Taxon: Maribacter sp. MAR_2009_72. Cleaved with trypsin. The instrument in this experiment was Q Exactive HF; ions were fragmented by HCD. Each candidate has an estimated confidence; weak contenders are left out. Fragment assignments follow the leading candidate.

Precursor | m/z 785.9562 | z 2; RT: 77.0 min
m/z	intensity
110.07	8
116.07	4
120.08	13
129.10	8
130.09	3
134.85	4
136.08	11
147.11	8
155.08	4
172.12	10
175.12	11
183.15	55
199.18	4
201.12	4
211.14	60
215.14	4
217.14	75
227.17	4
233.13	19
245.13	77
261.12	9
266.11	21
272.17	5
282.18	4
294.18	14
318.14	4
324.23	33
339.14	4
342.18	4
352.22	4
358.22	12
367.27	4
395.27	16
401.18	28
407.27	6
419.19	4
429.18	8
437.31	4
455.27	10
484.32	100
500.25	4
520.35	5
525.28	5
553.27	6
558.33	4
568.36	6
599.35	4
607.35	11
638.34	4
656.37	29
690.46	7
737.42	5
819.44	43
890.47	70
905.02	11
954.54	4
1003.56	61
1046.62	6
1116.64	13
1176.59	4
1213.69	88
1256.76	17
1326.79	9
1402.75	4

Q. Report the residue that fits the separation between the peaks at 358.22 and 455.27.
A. Taking the difference yields 97.05, in agreement with proline (P), residue mass 97.05.

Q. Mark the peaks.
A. 136.08 = Imm-Y, 175.12 = y1, 183.15 = LP-CO internal, 199.18 = IL-CO internal, 211.14 = LP internal, 217.14 = a2, 227.17 = IL internal, 245.13 = b2, 324.23 = ILP internal, 358.22 = b3, 395.27 = PIIA internal, 437.31 = ILPI internal, 455.27 = b4, 484.32 = y4, 558.33 = PIIAY internal, 568.36 = b5, 599.35 = y5, 607.35 = y11^2, 656.37 = y6, 819.44 = y7, 890.47 = y8, 954.54 = b9-H2O, 1003.56 = y9, 1116.64 = y10, 1213.69 = y11, 1326.79 = y12

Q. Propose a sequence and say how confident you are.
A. MILPIIAYGDPVLR
Conf.: firm, 99%

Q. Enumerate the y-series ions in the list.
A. y1, y4, y5, y6, y7, y8, y9, y10, y11 and y12.

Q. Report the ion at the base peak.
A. Peak m/z 484.32 -> y4: the last 4 residues (PVLR), charge 1+.